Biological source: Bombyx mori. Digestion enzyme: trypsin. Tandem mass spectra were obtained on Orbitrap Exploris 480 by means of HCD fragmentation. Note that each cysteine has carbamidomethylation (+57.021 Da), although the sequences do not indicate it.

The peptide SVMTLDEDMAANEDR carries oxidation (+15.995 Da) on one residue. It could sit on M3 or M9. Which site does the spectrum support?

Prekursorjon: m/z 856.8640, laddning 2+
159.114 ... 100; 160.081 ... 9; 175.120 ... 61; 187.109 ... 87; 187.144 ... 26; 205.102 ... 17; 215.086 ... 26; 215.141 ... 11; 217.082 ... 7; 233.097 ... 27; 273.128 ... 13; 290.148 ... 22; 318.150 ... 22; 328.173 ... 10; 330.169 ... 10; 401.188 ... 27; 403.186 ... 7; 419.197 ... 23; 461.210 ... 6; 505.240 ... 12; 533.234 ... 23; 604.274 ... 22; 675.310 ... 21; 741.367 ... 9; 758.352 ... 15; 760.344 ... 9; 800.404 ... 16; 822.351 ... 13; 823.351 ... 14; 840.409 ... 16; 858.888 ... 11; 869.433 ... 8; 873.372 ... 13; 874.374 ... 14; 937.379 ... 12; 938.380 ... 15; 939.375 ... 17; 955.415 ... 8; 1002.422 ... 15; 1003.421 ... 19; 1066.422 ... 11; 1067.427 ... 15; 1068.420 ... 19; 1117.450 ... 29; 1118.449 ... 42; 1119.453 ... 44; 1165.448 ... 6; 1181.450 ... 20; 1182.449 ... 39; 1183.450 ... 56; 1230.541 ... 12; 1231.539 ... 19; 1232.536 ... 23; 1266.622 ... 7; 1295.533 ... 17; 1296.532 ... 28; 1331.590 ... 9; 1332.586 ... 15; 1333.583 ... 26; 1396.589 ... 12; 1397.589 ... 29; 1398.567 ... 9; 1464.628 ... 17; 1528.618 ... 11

M9 carries the modification: SVMTLDEDM[Oxidation]AANEDR. When tested against b_3 at 318.150, y_7 at 822.351 and y_10 at 1181.450, the placement at M9 holds and the placement at M3 does not.

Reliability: almost certain, 98%
Peaks accounted for: 159.114 a_2; 175.120 y_1; 187.109 b_2; 290.148 y_2; 318.150 b_3; 330.169 TLD internal; 401.188 b_4-H2O; 419.197 b_4; 461.210 MTLD internal; 533.234 y_4; 604.274 y_5; 675.310 y_6; 758.352 b_7-H2O; 822.351 y_7; 873.372 b_8-H2O; 874.374 b_8-H2O isotope; 937.379 y_8; 1002.422 y_9-CH4SO; 1066.422 y_9; 1067.427 y_9 isotope; 1117.450 y_10-CH4SO; 1181.450 y_10; 1230.541 y_11-CH4SO; 1331.590 y_12-CH4SO